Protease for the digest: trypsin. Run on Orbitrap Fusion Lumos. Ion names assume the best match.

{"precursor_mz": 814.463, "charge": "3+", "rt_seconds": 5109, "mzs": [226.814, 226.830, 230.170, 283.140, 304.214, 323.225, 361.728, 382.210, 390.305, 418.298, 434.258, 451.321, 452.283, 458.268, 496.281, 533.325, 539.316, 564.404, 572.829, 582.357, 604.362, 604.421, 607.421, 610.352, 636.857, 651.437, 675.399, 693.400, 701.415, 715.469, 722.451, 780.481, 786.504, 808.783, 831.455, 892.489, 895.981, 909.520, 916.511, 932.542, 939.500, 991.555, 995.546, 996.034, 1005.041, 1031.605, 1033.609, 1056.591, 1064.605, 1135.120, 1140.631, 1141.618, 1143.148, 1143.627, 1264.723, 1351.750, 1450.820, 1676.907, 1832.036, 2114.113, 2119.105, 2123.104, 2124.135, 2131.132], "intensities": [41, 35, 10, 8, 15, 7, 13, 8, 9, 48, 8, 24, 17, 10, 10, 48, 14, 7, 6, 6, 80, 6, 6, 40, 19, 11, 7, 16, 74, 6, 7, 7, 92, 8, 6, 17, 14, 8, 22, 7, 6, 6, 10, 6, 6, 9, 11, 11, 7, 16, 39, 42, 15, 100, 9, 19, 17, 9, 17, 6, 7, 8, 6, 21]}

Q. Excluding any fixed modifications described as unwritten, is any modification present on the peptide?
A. Yes; a TMTpro tag on the N-terminus and a TMTpro tag on K17.

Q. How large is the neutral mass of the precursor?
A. The value is 2440.367 Da, the product of (m/z − 1.00728) and 3.

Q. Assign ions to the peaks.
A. 610.352 b3, 451.321 y1, 916.511 y14^2, 1351.750 y9, 892.489 b6, 452.283 b1, 1832.036 y14, 1450.820 y10, 304.214 y2^2, 539.316 b2, 361.728 y3^2, 995.546 y16^2, 1264.723 y8, 808.783 parent-17^3, 283.140 int PAN, 382.210 int PANV, 1064.605 y6, 722.451 y3, 996.034 b16^2, 582.357 a3, 607.421 y2, 991.555 b7

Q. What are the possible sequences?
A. [TMTpro]-FSAPANVVSSILNDDRK[TMTpro]
Assignment confidence: very likely

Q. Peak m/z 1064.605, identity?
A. You are looking at y6 at m/z 1064.605, which corresponds to the last 6 residues (LNDDRK), charge 1+.

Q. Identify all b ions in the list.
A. b1, b2, b3, b6, b7 and b16.

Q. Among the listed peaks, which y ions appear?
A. y1, y2, y3, y6, y8, y9, y10, y14 and y16.

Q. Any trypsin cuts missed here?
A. Number missed: 1, directly after R16.